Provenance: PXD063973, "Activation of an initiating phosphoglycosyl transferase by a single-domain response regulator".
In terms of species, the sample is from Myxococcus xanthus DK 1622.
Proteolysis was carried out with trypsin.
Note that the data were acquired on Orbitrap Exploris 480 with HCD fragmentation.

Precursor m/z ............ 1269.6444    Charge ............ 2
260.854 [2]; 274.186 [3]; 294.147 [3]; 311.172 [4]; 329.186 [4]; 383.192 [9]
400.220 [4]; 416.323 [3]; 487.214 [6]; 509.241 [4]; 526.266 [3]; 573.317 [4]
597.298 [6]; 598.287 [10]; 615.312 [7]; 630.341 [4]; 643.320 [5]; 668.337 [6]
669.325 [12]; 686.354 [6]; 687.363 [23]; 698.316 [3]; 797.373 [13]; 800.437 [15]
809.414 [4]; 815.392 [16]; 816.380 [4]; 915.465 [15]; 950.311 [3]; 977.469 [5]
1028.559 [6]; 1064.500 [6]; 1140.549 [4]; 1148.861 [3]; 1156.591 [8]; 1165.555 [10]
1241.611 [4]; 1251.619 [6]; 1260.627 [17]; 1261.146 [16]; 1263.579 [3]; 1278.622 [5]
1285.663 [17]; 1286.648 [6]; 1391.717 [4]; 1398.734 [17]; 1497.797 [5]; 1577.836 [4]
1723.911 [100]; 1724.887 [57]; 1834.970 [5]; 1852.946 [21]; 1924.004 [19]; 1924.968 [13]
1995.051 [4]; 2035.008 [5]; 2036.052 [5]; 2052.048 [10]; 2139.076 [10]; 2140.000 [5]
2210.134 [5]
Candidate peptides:
- QTVASGAAEPEVIEQIDIGGPAMVR (confidence 99%)
Modifications: none
Formula: C108H180N30O38S
Matched intensity: 71%
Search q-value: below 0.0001
Protein match: Bifunctional purine biosynthesis protein PurH (purH, Q1D898)
Protein's organism: Myxococcus xanthus
Peak annotations:
* 274.19 = y2
* 311.17 = b3-18
* 329.19 = b3
* 383.19 = b4-17
* 400.22 = b4
* 526.27 = b6-18
* 573.32 = y5
* 597.30 = b7-18
* 598.29 = b7-17
* 615.31 = b7
* 630.34 = y6
* 643.32 = y12^2+
* 668.34 = b8-18
* 669.33 = b8-17
* 686.35 = b8
* 687.36 = y7
* 797.37 = b9-18
* 800.44 = y8
* 815.39 = b9
* 915.47 = y9
* 1028.56 = y10
* 1140.55 = b12
* 1260.63 = p-18^2+
* 1261.15 = p-17^2+
* 1285.66 = y12
* 1398.73 = y13
* 1497.80 = y14
* 1723.91 = y16
* 1834.97 = y17-18
* 1852.95 = y17
* 1924.00 = y18
* 1995.05 = y19
* 2035.01 = y20-17
* 2052.05 = y20
* 2139.08 = y21
* 2210.13 = y22